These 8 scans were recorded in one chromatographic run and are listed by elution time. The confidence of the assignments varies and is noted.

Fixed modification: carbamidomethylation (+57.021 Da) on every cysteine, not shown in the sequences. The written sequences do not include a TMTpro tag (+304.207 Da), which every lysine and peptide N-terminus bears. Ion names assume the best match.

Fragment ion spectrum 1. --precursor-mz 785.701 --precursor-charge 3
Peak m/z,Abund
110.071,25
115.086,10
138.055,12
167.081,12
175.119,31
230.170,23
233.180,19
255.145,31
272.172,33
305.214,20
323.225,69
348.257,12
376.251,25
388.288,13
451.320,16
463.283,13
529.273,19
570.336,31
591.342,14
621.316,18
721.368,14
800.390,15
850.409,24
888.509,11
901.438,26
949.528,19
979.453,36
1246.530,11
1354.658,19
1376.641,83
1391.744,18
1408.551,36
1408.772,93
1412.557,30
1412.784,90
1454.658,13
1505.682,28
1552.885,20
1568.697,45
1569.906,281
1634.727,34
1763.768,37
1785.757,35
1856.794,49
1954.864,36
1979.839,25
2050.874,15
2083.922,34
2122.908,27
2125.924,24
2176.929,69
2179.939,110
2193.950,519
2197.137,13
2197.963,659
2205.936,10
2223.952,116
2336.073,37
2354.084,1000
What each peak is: y1 (175.12) | y2 (272.17) | y5 (570.34) | y8 (901.44) | y13 (1354.66) | y14 (1505.68) | y15 (1634.73) | y16 (1763.77) | y18 (1979.84) | b1 (376.25) | b2 (463.28) | b4 (721.37) | b5 (850.41) | b11 (1454.66) | b14 (1785.76) | b15 (1856.79) | b17 (2083.92) | y2-NH3 (255.15) | a1 (348.26) | cleaved tag (305.21)
Peptide: ASEEEEIGGPEDSEAVQPR + a sodium ion in place of a proton (+21.982 Da) (site open)
Confidence: weak, 40%

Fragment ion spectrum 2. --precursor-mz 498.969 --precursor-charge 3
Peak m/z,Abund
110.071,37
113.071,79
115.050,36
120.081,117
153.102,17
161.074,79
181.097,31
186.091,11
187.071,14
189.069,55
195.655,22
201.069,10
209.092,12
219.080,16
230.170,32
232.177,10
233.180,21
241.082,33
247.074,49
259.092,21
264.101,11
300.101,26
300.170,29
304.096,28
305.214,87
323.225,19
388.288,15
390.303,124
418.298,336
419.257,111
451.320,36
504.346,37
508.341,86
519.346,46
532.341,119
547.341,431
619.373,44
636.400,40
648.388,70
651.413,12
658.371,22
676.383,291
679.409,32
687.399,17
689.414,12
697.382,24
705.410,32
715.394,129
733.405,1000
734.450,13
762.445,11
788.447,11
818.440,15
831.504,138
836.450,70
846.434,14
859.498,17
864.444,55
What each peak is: y1 (451.32) | y2 (508.34) | y3 (636.40) | b1 (419.26) | b2 (532.34) | b3 (679.41) | b4 (762.45) | b5 (859.50) | y3-NH3 (619.37) | a2 (504.35) | a3 (651.41) | a4 (734.45) | a5 (831.50) | immonium F (120.08) | cleaved tag (305.21)
Peptide: NLFT(-h2o)PQGK
Confidence: moderate, 75%

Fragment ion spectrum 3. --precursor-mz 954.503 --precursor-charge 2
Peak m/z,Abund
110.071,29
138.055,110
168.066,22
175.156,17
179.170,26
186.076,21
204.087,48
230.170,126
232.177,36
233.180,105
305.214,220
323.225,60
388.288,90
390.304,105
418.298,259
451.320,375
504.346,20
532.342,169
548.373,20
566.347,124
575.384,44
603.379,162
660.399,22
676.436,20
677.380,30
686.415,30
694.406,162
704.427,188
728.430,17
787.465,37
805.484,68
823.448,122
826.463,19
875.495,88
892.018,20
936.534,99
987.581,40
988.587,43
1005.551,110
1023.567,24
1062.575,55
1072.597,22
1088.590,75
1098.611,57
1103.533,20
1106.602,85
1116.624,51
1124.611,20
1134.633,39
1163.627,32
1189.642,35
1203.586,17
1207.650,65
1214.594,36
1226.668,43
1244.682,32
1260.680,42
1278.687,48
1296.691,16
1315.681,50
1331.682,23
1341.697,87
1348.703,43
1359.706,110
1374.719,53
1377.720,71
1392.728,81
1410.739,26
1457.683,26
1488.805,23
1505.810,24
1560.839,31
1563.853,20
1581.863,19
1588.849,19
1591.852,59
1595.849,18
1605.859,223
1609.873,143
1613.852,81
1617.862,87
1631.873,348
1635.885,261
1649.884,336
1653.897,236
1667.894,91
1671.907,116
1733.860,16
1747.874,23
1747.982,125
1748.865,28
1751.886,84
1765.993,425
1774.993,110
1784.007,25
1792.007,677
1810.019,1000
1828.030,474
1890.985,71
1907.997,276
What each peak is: y1 (451.32) | y2 (566.35) | y3 (694.41) | y4 (823.45) | y5 (936.53) | y6 (1103.53) | b1 (418.30) | b2 (532.34) | b3 (603.38) | b4 (704.43) | b8 (1214.59) | b10 (1457.68) | y3-NH3 (677.38) | y6-H3PO4 (1005.55) | y7-H3PO4 (1106.60) | y8-H3PO4 (1207.65) | y9-H3PO4 (1278.69) | y10-H3PO4 (1392.73) | b4-H2O (686.42) | b5-H2O (787.47) | b7-H3PO4 (987.58) | b8-H3PO4 (1116.62) | b9-H3PO4 (1244.68) | b10-H3PO4 (1359.71) | a1 (390.30) | a2 (504.35) | a3 (575.38) | a4 (676.44) | precursor (1908.00) | cleaved tag (305.21) | b7-H3PO4 iso1 (988.59)
Peptide: LNATTS(ph)LEQDK
Confidence: strong, 95%
Molecular formula: C66[13C]14H137N16[15N]4O30P | Bonds covered: 10 of 10

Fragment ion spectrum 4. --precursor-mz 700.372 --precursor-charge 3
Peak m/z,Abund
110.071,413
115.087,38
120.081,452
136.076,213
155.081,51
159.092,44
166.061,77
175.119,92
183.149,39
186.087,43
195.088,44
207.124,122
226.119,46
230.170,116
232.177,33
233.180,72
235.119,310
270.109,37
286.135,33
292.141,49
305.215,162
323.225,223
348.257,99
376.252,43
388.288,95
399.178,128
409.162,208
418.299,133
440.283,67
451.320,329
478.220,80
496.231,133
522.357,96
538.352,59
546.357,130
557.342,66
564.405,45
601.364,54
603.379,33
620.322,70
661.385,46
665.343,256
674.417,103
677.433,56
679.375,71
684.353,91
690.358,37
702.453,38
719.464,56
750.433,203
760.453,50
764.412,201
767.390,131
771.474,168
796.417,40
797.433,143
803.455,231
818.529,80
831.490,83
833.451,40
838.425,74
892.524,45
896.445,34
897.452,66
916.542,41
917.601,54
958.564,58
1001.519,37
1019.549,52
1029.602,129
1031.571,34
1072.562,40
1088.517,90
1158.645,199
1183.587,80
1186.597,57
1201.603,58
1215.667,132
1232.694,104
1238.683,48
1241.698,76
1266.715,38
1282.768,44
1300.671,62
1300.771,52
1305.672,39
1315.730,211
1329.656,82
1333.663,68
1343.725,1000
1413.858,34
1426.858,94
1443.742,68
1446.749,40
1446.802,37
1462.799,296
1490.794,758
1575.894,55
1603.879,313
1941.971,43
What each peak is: no assignments
Peptide: none found

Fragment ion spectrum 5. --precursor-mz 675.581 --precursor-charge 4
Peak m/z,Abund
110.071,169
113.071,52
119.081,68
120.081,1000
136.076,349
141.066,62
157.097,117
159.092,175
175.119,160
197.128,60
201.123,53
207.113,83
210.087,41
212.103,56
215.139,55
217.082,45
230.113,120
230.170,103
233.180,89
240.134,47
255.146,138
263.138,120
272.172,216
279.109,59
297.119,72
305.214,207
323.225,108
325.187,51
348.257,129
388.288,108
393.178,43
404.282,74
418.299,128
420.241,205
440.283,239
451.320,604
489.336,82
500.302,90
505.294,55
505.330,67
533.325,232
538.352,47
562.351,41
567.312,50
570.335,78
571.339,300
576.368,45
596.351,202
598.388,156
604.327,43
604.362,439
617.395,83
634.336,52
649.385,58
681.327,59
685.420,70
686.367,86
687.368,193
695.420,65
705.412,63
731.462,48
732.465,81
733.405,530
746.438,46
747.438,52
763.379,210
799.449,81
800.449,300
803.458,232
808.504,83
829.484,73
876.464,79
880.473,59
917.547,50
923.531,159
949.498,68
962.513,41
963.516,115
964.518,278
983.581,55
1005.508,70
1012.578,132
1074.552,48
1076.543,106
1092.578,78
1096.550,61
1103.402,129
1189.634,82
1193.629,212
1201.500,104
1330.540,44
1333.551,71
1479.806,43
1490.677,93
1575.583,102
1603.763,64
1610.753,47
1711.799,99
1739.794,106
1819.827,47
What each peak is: y1 (451.32) | y2 (598.39) | y3 (685.42) | y10 (1490.68) | y11 (1603.76) | y13 (1819.83) | b1 (420.24) | b2 (533.33) | b3 (604.36) | b4 (733.41) | b5 (880.47) | b7 (1096.55) | b11 (1610.75) | b12 (1739.79) | b6-H2O (949.50) | a2 (505.33) | a3 (576.37) | a4 (705.41) | a12 (1711.80) | immonium F (120.08) | immonium Y (136.08) | cleaved tag (305.21)
Peptide: DLAEFSELEYSEMGSSFK and a sodium ion in place of a proton (+21.982 Da), position not fixed by the fragments
Confidence: strong, 90%

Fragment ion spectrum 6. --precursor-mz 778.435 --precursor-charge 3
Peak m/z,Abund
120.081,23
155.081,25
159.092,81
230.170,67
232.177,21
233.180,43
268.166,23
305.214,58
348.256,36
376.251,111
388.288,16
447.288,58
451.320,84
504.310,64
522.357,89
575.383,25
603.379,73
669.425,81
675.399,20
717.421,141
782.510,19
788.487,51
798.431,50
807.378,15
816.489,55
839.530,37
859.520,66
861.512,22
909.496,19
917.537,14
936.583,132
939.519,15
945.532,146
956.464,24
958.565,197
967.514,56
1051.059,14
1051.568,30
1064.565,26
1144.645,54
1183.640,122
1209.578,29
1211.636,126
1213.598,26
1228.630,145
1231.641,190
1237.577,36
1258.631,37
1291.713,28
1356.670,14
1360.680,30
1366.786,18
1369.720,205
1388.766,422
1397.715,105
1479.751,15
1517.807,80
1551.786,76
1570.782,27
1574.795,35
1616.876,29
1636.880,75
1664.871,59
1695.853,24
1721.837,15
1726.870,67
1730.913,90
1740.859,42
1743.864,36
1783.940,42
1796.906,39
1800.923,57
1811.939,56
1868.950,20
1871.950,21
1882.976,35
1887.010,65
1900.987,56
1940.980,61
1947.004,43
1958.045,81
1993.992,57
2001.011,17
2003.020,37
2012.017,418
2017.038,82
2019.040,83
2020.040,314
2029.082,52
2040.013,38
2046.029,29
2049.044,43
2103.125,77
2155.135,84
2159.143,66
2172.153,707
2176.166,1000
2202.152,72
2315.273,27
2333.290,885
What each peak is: y1 (451.32) | y2 (522.36) | y3 (669.43) | y4 (782.51) | y5 (839.53) | y6 (936.58) | y9 (1366.79) | y10 (1517.81) | y11 (1616.88) | y12 (1730.91) | y14 (1887.01) | y15 (1958.05) | b1 (376.25) | b2 (447.29) | b3 (504.31) | b4 (603.38) | b5 (717.42) | b6 (816.49) | b7 (967.51) | b8 (1064.57) | b9 (1211.64) | b10 (1397.72) | b12 (1551.79) | b13 (1664.87) | b14 (1811.94) | b15 (1882.98) | a1 (348.26) | a4 (575.38) | a7 (939.52) | a9 (1183.64) | a10 (1369.72) | a13 (1636.88) | a14 (1783.94) | precursor (2333.29) | internal-PGL (268.17) | immonium F (120.08) | immonium W (159.09) | cleaved tag (305.21)
Peptide: AAGVNVEPFWPGLFAK with a sodium ion in place of a proton (+21.982 Da) (unlocalised)
Confidence: strong, 90%

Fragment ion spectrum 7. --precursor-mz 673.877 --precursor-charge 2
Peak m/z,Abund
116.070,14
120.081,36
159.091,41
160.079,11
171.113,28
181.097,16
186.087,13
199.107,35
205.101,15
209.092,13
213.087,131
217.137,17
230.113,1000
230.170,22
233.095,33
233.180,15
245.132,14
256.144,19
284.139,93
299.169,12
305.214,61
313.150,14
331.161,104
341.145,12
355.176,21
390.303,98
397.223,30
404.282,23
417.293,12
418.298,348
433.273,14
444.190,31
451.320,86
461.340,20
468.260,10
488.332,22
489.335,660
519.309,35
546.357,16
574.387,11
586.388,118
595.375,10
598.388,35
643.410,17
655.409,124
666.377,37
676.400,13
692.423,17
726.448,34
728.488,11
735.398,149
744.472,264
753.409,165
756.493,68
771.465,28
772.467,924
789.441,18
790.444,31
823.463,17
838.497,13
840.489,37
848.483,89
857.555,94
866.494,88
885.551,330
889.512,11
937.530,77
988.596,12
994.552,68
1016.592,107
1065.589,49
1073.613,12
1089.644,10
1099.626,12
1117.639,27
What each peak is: y2 (230.11) | y3 (331.16) | b1 (418.30) | b2 (489.34) | b3 (586.39) | b4 (772.47) | b5 (885.55) | b6 (1016.59) | b7 (1117.64) | y2-NH3 (213.09) | y3-H2O (313.15) | y4-H2O (444.19) | b7-H2O (1099.63) | a1 (390.30) | a2 (461.34) | a4 (744.47) | a5 (857.56) | a6 (988.60) | a7 (1089.64) | internal-TP-CO (171.11) | internal-TP-H2O (181.10) | internal-TP (199.11) | internal-MT-CO (205.10) | internal-IM-CO (217.14) | internal-MT (233.10) | internal-IM (245.13) | internal-PW-CO (256.14) | internal-PW (284.14) | internal-APW (355.18) | internal-PWI (397.22) | internal-APWI (468.26) | immonium W (159.09) | cleaved tag (305.21)
Peptide: IAPWIMTPN
Confidence: very strong, 99%
Molecular formula: C57[13C]7H100N12[15N]2O15S | Bonds covered: 7 of 8 | Cleavage: one end was not made by the enzyme

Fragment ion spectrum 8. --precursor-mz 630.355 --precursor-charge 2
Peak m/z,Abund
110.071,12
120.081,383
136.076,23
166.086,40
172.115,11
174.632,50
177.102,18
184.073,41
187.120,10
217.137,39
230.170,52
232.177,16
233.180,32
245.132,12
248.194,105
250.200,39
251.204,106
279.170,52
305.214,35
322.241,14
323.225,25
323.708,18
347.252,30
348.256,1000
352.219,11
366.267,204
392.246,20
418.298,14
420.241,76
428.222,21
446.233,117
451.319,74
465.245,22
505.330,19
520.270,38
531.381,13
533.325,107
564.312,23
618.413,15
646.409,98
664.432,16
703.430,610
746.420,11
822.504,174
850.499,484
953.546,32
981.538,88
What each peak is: y1 (166.09) | y2 (279.17) | b1 (420.24) | b2 (533.33) | b3 (646.41) | b4 (703.43) | b5 (850.50) | b6 (981.54) | a1 (392.25) | a2 (505.33) | a3 (618.41) | a5 (822.50) | a6 (953.55) | internal-ML-CO (217.14) | internal-ML (245.13) | immonium F (120.08) | cleaved tag (305.21)
Peptide: DLLGFMLF
Confidence: very strong, 99%
Molecular formula: C55[13C]7H95N9[15N]2O14S | Bonds covered: 7 of 7 | Cleavage: one end was not made by the enzyme

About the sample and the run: Biological source: Rattus norvegicus. Recorded for this sample: material: hippocampus; time: aged (70 weeks old at start); tmt mix: ethanol gavage and water gavage rats; fraction: 18. The digestion used trypsin. The spectra were recorded on Q Exactive HF.